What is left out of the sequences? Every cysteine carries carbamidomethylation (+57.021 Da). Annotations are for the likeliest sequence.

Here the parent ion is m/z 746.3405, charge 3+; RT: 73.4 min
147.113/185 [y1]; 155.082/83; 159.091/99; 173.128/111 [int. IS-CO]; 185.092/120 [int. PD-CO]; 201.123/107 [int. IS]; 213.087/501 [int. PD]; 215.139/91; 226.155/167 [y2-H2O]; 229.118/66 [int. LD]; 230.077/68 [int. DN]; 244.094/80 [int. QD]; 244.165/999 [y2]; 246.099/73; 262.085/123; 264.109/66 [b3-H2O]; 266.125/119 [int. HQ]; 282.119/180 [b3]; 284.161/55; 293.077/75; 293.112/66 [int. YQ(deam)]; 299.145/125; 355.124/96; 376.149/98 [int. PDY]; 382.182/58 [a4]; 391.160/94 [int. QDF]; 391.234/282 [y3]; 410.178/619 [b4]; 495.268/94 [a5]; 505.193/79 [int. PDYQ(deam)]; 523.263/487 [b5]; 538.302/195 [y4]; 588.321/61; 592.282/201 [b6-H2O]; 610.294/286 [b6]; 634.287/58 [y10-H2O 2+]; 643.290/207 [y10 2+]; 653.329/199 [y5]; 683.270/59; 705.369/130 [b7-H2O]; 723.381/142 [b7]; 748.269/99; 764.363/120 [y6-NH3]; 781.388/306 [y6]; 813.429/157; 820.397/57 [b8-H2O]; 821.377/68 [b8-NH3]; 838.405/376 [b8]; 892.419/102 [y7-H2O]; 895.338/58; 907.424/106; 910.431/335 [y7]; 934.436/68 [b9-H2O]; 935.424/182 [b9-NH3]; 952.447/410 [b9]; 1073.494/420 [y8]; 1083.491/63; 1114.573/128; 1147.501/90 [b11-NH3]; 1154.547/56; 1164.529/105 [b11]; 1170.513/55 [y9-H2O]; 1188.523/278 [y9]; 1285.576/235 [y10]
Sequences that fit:
- GSHQISLDNPDYQ(deam)QDFFPK [98%]
Chemical formula: C100H141N25O34
Precursor mass error: -3.4 ppm
Cleavages seen: 16 of 18
Precursor neutral mass: 2236.000 Da

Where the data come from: Sample: Homo sapiens. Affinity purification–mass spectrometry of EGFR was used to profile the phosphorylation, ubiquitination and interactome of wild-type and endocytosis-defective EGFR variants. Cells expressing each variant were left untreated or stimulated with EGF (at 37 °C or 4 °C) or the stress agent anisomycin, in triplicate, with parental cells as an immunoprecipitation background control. Conditions of this sample: material: cells; genotype: wild type EGFR; extract: EGFR immunoprecipitate; method: AP-MS, Q Exactive. Protease for the digest: trypsin. Fragmentation used: HCD.